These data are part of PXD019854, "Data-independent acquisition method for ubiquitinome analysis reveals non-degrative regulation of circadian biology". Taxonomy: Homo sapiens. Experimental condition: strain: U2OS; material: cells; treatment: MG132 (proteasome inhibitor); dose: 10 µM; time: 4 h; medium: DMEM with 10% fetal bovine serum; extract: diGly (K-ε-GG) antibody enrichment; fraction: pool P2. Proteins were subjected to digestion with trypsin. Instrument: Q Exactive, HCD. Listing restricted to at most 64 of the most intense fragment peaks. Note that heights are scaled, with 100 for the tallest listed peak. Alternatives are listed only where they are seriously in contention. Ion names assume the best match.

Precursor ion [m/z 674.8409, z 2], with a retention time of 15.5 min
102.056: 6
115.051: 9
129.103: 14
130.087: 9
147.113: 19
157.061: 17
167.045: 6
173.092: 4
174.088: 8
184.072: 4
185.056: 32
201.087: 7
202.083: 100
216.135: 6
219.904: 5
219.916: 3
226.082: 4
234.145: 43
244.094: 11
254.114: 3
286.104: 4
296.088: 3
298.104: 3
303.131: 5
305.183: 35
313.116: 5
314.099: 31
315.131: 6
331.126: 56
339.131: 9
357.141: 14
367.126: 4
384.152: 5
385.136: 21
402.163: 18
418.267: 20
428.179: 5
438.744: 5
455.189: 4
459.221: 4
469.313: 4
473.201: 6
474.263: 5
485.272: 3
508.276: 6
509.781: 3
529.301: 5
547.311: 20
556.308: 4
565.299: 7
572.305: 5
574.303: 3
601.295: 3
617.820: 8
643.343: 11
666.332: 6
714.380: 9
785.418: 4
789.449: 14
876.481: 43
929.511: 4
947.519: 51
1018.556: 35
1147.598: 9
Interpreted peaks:
- 147.11: y1
- 234.15: y2
- 305.18: y3
- 418.27: y4
- 547.31: y5
- 789.45: y6
- 876.48: y7
- 438.74: y7(2+)
- 947.52: y8
- 474.26: y8(2+)
- 1018.56: y9
- 509.78: y9(2+)
- 1147.60: y10
- 574.30: y10(2+)
- 202.08: b2
- 331.13: b3
- 402.16: b4
- 473.20: b5
- 129.10: y1-18
- 130.09: y1-17
- 216.14: y2-18
- 529.30: y5-18
- 929.51: y8-18
- 565.30: y10-18(2+)
- 184.07: b2-18
- 185.06: b2-17
- 313.12: b3-18
- 314.10: b3-17
- 384.15: b4-18
- 385.14: b4-17
- 455.19: b5-18
- 174.09: a2
- 303.13: a3
- 666.33: prec-17(2+)
- 173.09: int(EA-28)
- 201.09: int(EA)
- 226.08: int(NE-18)
- 244.09: int(NE)
- 315.13: int(NEA)
- 459.22: int(SK[GG]E)
- 485.27: int(K[GG]EL)
- 556.31: int(K[GG]ELA)
- 572.31: int(SK[GG]EL)
- 102.06: immonium E
What it could be:
#1 SNEAASK[GG]ELASK (secure, 99%)
Mass error: +3.1 ppm
Intensity explained: 85%
Measured neutral mass: 1347.667 Da
Residues the ladder does not order: S1-N2